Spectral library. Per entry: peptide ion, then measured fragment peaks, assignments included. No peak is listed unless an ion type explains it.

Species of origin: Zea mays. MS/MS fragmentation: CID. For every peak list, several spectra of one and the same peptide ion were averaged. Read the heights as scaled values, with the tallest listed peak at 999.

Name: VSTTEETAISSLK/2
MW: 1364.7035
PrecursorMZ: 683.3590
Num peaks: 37
270.139 145 b3-H2O
347.223 109 y3
371.186 179 b4-H2O
389.196 47 b4
419.170 61 int STTE
434.253 420 y4
490.243 55 a5
500.228 109 b5-H2O
518.236 79 b5
530.771 74 y10-H2O 2+
539.776 146 y10 2+
547.336 285 y5
581.294 358 y11-H2O 2+
590.299 254 y11 2+
618.372 410 y6
624.809 90 y12-H2O 2+
629.267 57 b6-H2O
633.815 103 y12 2+
647.279 74 b6
674.343 125 parent-H2O 2+
701.409 39 y7-H2O
719.419 779 y7
730.315 64 b7-H2O
748.325 47 b7
801.352 73 b8-H2O
819.360 76 b8
830.451 90 y8-H2O
848.460 999 y8
932.442 50 b9
959.492 122 y9-H2O
977.501 896 y9
1060.539 79 y10-H2O
1078.548 639 y10
1161.584 47 y11-H2O
1179.595 370 y11
1248.615 55 y12-H2O
1266.625 248 y12
ID confidence: 0.99

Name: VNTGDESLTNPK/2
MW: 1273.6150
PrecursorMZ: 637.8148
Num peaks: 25
244.161 229 y2
315.158 67 b3
358.202 167 y3
459.248 142 y4
487.206 101 b5
522.246 94 y10-H2O 2+
531.247 292 y10 2+
572.333 207 y5
579.266 271 y11-H2O 2+
579.763 309 y11-NH3 2+
588.271 96 y11 2+
616.253 61 b6
628.798 454 parent-H2O 2+
629.292 551 parent-NH3 2+
659.363 547 y6
770.390 44 y7-H2O
788.404 556 y7
885.419 82 y8-H2O
903.428 366 y8
943.434 61 y9-NH3
960.451 922 y9
1043.487 111 y10-H2O
1061.496 999 y10
1157.524 60 y11-H2O
1175.538 229 y11
ID confidence: 0.99